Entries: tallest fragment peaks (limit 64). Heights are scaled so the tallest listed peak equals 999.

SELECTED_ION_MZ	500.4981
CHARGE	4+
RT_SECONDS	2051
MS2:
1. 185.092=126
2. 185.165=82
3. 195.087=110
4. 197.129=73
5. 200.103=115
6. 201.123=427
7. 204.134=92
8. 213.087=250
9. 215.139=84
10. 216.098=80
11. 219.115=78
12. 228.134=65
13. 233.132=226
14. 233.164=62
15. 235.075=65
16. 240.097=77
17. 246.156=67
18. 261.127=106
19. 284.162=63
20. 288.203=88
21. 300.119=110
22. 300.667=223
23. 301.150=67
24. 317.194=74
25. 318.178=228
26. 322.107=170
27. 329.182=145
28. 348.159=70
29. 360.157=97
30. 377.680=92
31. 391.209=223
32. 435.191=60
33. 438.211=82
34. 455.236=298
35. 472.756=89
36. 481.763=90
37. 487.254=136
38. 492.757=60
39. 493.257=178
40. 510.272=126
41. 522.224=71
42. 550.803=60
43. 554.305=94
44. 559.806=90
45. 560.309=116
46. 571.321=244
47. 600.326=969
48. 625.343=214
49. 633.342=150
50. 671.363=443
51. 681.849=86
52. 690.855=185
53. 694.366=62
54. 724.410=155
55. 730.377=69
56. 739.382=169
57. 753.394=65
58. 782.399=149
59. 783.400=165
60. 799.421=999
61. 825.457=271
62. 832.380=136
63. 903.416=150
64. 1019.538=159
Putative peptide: SSM[Oxidation]ISPDFVGHTVAVHNGK
Conf.: high, 99%
Theoretical neutral mass: 1997.9629 Da
Precursor error: +0.2 ppm
Matched intensity: 36%
Taxon: Chlorobaculum tepidum
Peak labels:
m/z 455.236: y4
m/z 825.457: y8
m/z 318.178: y3
m/z 625.343: y6
m/z 690.855: y13++
m/z 493.257: y14+++
m/z 322.107: b3
m/z 739.382: y14++
m/z 1019.538: y10
m/z 724.410: y7
m/z 633.342: y12++
m/z 510.272: y10++
m/z 560.309: y11++ M+1
m/z 300.119: internal SPD
m/z 360.157: internal PDF
m/z 554.305: y5
m/z 204.134: y2
m/z 559.806: y11++
m/z 481.763: y9++
m/z 472.756: y9-H2O++
m/z 681.849: y13-H2O++
m/z 438.211: y4-NH3
m/z 522.224: b5
m/z 348.159: internal SM[Oxidation]I
m/z 730.377: y14-H2O++
m/z 301.150: y3-NH3
m/z 550.803: y11-H2O++
m/z 435.191: b4
Probable co-eluting peptide: TVQAPWAAR/2 at m/z 500.27, with b2 201.123, y2 246.156, y3 317.194, b3 329.182, y5 600.326, y6 671.363, y7 799.421

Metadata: The biological source of the sample is Chlorobaculum tepidum TLS. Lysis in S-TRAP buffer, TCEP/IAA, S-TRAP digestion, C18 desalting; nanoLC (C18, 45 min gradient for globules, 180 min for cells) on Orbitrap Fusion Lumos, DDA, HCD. The sample: material: extracellular sulfur globules; time: 40 hours post incubation. The proteins underwent trypsin digestion. For these spectra the fragmentation method was HCD.